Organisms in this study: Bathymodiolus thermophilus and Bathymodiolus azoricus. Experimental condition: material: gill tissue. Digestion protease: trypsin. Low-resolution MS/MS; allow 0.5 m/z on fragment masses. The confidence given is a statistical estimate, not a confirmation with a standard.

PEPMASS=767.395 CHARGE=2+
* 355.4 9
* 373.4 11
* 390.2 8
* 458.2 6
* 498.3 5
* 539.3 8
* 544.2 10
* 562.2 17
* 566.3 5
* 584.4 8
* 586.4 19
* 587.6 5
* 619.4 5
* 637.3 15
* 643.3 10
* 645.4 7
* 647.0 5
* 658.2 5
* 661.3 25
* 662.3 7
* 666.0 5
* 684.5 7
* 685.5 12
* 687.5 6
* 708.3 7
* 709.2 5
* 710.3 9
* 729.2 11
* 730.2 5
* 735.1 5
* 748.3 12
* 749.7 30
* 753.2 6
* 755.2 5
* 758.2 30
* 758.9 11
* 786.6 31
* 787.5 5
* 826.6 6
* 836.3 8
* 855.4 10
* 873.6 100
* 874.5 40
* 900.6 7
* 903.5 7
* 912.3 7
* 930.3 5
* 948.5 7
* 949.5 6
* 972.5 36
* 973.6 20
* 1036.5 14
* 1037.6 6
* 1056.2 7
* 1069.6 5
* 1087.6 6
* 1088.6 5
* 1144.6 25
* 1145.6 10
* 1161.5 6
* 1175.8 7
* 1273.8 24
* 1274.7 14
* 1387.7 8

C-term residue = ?
K, lysine.

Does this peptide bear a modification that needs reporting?
No, none to report.

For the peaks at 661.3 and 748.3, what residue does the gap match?
The step is 87.0; serine (S) has residue mass 87.0 and matches it.

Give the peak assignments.
y8 at 873.6 | y8 iso1 at 874.5 | y9 at 972.5 | y7 at 786.6 | prec-18^2 at 758.2 | y11 at 1144.6 | b6 at 661.3 | y12 at 1273.8 | y9 iso1 at 973.6 | y5 at 586.4 | b5 at 562.2 | y12^2 at 637.3 | y6 at 685.5 | b7 at 748.3 | y3 at 373.4 | b5-18 at 544.2 | y11 iso1 at 1145.6 | b6-18 at 643.3 | y3-18 at 355.4 | b3 at 390.2 | b13 at 1387.7 | b6 iso1 at 662.3 | b9 at 948.5 | y10 at 1087.6 | b11 at 1161.5 | y7 iso1 at 787.5 | y5 iso1 at 587.6 | b9-18 at 930.3 | y10-18 at 1069.6

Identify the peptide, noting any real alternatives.
- MEEGDVSTVNVLLK (very high, 99%)